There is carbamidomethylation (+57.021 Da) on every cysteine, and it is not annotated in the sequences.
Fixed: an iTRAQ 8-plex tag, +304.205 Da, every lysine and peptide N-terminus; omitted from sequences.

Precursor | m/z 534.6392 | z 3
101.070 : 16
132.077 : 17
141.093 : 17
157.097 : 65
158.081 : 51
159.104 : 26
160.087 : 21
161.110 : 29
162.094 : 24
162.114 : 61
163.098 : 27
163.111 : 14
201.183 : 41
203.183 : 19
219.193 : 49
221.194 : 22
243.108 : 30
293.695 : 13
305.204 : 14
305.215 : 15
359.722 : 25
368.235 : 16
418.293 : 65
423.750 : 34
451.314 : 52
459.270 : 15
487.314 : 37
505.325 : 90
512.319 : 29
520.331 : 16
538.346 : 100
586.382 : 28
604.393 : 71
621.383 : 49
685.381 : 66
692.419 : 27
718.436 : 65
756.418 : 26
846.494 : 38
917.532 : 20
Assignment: LSVNQAM[Oxidation]SK, high, 99%
Molecular formula: C54[13C]14H120N18[15N]2O21S
Matched intensity: 56%
Bonds covered: 8 of 8
Annotated peaks: y2 = 538.346, b2 = 505.325, b3 = 604.393, y3 = 685.381, b4 = 718.436, b1 = 418.293, y1 = 451.314, y3-64 = 621.383, b5 = 846.494, b2-18 = 487.314, internal-NQ = 243.108, b3-18 = 586.382, y4-64 = 692.419, y4 = 756.418, b6 = 917.532, Imm-Q = 101.070, y2-18 = 520.331, tag ion = 305.215

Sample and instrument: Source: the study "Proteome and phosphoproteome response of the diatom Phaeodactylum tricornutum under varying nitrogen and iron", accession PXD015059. The specimen is from Phaeodactylum tricornutum. Experimental condition: material: cells; fraction: fraction 4. Instrument = LTQ Orbitrap Velos.